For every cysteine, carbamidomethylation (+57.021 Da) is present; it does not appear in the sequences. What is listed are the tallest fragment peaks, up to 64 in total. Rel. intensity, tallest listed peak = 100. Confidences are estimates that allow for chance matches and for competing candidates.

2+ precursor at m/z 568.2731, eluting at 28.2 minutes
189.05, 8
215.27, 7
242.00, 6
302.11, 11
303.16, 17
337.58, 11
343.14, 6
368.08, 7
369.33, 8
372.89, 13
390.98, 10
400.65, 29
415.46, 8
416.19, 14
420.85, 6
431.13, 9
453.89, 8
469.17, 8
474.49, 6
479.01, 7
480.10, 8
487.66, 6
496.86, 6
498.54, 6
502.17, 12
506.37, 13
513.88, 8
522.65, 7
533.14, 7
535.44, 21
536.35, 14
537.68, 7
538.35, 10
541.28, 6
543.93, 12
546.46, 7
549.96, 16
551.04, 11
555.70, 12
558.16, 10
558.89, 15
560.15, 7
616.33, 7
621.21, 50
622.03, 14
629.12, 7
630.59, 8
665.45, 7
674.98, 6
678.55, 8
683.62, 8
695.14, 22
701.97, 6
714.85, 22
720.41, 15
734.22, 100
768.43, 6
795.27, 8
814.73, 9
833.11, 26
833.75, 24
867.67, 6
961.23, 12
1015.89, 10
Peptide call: EGFDAEALAGR
Conf.: 90%
Alternative assignments: none
Mods: none | Elemental formula: C48H74N14O18 | Calculated mass: 1134.5306 Da | Intensity explained: 17% | Bonds covered: 4 of 10 | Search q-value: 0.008 | Protein match: Uncharacterized protein YutD (C8U37_112110, A0A2T5IJ31) | Residues: 63-73 | Species: Trichococcus patagoniensis | Neutral mass: 1134.532 Da
Assignments: 303.16 = y3+, 416.19 = y4+, 431.13 = b4-H2O+, 502.17 = b5-H2O+, 616.33 = y6+, 621.21 = a6+, 720.41 = b7+, 961.23 = b10+

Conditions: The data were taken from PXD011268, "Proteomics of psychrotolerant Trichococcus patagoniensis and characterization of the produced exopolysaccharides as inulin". The sample derives from Trichococcus patagoniensis. Conditions of this sample: strain: DSM 18806T; material: cells; treatment: growth at 0 °C; extract: French press lysate, in-gel tryptic digest; fraction: gel slice c. Proteolysis: trypsin. MS2 spectra: CID, acquired on LTQ Orbitrap. Fragment tolerance: 0.5 m/z.